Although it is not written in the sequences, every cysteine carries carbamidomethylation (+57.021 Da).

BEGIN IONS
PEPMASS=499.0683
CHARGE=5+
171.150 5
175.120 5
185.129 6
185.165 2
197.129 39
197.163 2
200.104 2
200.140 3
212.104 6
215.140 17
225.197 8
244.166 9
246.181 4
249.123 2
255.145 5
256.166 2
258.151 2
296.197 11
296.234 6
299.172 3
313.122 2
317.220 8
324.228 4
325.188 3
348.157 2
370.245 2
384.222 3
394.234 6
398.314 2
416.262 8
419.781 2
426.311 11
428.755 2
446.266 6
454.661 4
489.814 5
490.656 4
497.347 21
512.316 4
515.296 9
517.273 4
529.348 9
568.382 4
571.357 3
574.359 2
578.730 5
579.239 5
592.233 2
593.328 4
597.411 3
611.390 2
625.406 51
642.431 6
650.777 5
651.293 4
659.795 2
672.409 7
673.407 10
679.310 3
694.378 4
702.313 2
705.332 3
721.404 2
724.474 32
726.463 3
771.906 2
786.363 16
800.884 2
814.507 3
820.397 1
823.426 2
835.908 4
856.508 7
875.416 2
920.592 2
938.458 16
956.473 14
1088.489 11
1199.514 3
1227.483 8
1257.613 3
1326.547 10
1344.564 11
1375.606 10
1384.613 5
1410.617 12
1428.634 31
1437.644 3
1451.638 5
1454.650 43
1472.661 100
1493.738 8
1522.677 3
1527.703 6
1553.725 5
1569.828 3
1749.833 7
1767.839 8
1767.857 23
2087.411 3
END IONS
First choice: KLAIAAGVPVVPGTEGAVETFEAVK, carrying a calcium ion in place of two protons (+37.947 Da) at an undetermined site - 0.90
From protein: Pyruvate carboxylase (SMACR_05967, A0A8S8ZUM7)
Precursor neutral mass: 2490.305 Da
Fragment annotation:
1472.66: y14+
625.41: b7+
1454.65: y14-H2O+
197.13: int(VP)
724.47: b8+
497.35: b5+
786.36: y15++
296.20: b3-NH3+
426.31: b4+
1375.61: y13+
1767.84: y17+
317.22: y3+
1749.83: y17-H2O+
446.27: y4+
185.13: int(LA)
1553.73: y15-H2O+
568.38: b6+
246.18: y2+
835.91: y16++
517.27: y10-NH3++
593.33: y5+
694.38: y6+
651.29: y12-NH3++
325.19: int(AGVP)
1569.83: b17+
679.31: y13-H2O++
299.17: int(AAGV)
1199.51: y11-H2O+
597.41: a7+
256.17: int(AIA)
920.59: b10+
348.16: int(FEA)
721.40: b15++
200.10: int(AAG)
249.12: int(TF)
659.80: y12++
875.42: y17-H2O++
398.31: a4+
823.43: y7+

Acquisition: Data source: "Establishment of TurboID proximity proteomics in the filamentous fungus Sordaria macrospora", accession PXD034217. Source species: Sordaria macrospora. Recorded for this sample: material: mycelium; medium: Sordaria Westergaard's medium with 50 nM biotin and 40 mg/L arginine; time: 4 days growth; treatment: biotin boost 10 µM, 30 min; extract: biotin affinity purification (Strep-Tactin). Cleaved with trypsin. Data acquired on Q Exactive HF. These are deconvoluted peaks, so an ion of higher charge, the precursor included, can appear at its 1+ m/z.